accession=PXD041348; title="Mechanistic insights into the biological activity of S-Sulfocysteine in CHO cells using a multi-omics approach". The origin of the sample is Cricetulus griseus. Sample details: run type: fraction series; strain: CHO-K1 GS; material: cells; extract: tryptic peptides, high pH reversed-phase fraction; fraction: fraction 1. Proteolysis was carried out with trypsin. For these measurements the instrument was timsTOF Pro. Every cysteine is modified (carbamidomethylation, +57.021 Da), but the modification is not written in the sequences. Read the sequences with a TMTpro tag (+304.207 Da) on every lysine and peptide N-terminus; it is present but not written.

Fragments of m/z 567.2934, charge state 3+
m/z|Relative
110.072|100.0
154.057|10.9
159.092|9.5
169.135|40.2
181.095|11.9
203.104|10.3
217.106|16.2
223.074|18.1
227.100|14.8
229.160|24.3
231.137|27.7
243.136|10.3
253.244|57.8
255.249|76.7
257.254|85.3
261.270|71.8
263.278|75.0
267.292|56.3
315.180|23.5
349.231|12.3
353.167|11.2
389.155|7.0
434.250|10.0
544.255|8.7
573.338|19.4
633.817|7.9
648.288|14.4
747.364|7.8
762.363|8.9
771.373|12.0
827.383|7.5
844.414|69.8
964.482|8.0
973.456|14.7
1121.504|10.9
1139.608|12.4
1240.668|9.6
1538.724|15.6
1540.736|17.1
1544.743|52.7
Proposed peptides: {"ERHEPVSEQER": "secure, 99%"}
Mods: only the fixed ones; Chemical formula: C64[13C]7H115N21[15N]2O25; Explained intensity: 24%; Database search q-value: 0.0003; Neutral mass: 1698.858 Da; Residues the ladder does not order: R2-H3, E8-R11
What each peak is: {"110.072": "immonium H", "434.250": "b1", "573.338": "b2-NH3", "633.817": "y10²⁺", "648.288": "y5", "747.364": "y6", "827.383": "y7-NH3", "844.414": "y7", "973.456": "y8", "1139.608": "b7"}